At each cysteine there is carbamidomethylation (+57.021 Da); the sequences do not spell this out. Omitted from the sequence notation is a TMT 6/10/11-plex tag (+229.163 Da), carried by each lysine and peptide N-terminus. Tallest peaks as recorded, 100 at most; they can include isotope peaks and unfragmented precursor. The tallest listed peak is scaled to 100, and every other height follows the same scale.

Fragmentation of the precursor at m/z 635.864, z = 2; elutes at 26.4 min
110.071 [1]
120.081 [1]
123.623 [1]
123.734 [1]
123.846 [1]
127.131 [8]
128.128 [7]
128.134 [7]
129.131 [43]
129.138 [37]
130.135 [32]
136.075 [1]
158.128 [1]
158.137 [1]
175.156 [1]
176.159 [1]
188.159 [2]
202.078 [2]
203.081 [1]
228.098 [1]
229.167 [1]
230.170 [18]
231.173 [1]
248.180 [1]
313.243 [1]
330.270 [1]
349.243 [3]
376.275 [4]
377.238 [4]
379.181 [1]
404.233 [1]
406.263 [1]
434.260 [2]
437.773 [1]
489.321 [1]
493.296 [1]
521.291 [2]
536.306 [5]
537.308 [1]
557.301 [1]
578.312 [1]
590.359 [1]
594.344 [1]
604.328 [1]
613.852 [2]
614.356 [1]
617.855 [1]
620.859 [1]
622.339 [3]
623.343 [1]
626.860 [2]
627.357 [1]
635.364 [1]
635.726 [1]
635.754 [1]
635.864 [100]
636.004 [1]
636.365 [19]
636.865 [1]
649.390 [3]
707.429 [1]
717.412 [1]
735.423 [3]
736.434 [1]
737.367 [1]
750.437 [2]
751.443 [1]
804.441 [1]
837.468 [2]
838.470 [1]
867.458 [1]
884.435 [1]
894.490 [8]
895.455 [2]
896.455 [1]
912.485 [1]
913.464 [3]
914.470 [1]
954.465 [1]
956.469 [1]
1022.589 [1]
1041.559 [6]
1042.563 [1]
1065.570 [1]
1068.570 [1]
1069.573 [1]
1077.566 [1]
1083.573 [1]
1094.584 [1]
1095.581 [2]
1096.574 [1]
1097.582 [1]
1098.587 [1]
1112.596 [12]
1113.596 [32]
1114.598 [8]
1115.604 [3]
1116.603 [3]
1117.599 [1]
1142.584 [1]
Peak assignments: 120.081 imm F; 127.131 reporter; 128.128 reporter; 128.134 reporter; 129.131 reporter; 129.138 reporter; 130.135 reporter; 230.170 cleaved tag; 231.173 cleaved tag isotope; 349.243 a1; 376.275 y1; 377.238 b1; 406.263 a2; 434.260 b2; 493.296 a3; 521.291 b3; 536.306 y2; 537.308 y2 isotope; 594.344 a4; 604.328 b4-H2O; 622.339 b4; 623.343 b4 isotope; 626.860 p-H2O++; 627.357 p-H2O++ isotope; 635.864 p++; 636.365 p++ isotope; 636.865 p++ 2nd isotope; 649.390 y3; 707.429 a5; 717.412 b5-H2O; 735.423 b5; 750.437 y4; 751.443 y4 isotope; 837.468 y5; 838.470 y5 isotope; 867.458 a6; 894.490 y6; 895.455 b6; 896.455 b6 isotope
Proposed peptide: FGSTLCK
How sure: near certain, 99%
Also possible: none in contention
Chemical formula: C51[13C]8H97N11[15N]2O15S | Theoretical neutral mass: 1269.7157 Da | Matched intensity: 77% | Bond coverage: 6 of 6 | Precursor neutral mass: 1269.713 Da

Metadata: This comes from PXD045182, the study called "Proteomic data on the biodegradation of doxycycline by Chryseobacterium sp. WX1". The biological material was derived from Chryseobacterium sp. P567. Sample details: strain: WX1; material: cells; time: 24 h; medium: doxycycline degradation medium. Proteolysis was carried out with trypsin. Setup: Orbitrap Exploris 480, HCD.